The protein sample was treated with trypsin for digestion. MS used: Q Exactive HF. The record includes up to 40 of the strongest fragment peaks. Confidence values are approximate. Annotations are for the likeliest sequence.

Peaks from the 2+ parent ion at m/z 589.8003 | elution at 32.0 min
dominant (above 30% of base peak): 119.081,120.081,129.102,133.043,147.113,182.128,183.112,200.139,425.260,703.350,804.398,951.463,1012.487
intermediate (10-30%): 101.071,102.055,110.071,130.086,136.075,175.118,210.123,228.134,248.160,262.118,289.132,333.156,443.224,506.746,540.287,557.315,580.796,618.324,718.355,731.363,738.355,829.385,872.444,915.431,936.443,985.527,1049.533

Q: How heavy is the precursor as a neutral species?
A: Multiplying (m/z − 1.00728) by 2 gives a neutral mass of 1177.586 Da.

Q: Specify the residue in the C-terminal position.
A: Arginine, R.

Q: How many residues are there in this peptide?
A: The peptide has 9 residues.

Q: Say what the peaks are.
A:
ion	m/z
y1 +R	175.118
y3 +HL	425.260
y4 +D	540.287
y5 +Y	703.350
y6 +T	804.398
y7 +F	951.463
b2 +QV	228.134
b2-H2O	210.123
a1	101.071
a2	200.139
precursor-H2O^2	580.796
imm. H	110.071
imm. F	120.081
imm. Y	136.075

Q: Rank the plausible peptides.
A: QVFTYDHLR
Match confidence: confident